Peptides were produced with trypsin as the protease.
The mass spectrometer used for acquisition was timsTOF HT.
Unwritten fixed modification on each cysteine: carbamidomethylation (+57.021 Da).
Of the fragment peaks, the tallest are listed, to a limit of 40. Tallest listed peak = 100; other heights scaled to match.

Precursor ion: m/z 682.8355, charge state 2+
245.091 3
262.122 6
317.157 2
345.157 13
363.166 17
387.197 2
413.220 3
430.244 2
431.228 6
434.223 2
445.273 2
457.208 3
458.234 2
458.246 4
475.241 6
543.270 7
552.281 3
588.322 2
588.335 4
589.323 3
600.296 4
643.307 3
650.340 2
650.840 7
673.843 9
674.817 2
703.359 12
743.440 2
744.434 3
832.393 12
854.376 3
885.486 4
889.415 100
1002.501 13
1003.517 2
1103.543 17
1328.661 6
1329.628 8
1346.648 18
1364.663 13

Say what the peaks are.
| m/z | ion |
|---|---|
| 475.241 | y_3+ |
| 588.322 | y_4+ |
| 703.359 | y_5+ |
| 832.393 | y_6+ |
| 889.415 | y_7+ |
| 1002.501 | y_8+ |
| 1103.543 | y_9+ |
| 552.281 | y_9++ |
| 262.122 | b_2+ |
| 363.166 | b_3+ |
| 543.270 | y_9-H2O++ |
| 600.296 | y_10-H2O++ |
| 245.091 | b_2-NH3+ |
| 345.157 | b_3-H2O+ |
| 458.234 | b_4-H2O+ |
| 1364.663 | precursor+ |

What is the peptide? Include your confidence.
  FNTIGEDLNWR: very high

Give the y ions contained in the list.
y3, y4, y5, y6, y7, y8 and y9.

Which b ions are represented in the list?
b2 and b3.